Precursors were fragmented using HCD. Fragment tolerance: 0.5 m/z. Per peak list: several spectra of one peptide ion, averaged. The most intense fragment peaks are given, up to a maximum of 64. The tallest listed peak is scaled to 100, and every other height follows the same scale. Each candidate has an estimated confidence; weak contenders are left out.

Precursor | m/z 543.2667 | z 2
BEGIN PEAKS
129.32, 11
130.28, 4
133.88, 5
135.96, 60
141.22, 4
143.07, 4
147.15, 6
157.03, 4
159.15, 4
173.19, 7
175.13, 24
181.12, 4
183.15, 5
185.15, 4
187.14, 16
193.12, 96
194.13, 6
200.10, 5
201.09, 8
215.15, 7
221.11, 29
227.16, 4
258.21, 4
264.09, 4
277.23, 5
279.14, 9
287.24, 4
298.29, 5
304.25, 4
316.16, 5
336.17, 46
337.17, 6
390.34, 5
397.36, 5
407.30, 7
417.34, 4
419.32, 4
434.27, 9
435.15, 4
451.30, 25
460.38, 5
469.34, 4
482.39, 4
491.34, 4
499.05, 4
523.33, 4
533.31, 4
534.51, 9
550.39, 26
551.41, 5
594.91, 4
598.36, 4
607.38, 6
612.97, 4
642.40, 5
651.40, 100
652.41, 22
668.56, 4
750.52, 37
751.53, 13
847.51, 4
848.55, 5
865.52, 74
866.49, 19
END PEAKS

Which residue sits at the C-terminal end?
R, arginine.

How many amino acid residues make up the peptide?
It has 9 residues.

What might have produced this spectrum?
GYDVTVFER
Chance of being right: 0.99
Other candidates: none

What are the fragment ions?
y1	175.13
y2	304.25
y3	451.30
y4	550.39
y5	651.40
y6	750.52
y7	865.52
b2	221.11
b3	336.17
y2-NH3	287.24
y3-NH3	434.27
y4-NH3	533.31
y7-H2O	847.51
y7-NH3	848.55
a2	193.12
a6	607.38
precursor-H2O++	534.51
Y immonium	135.96
y4 isotope	551.41
y5 isotope	652.41
y6 isotope	751.53
y7 isotope	866.49

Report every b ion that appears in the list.
b2 and b3.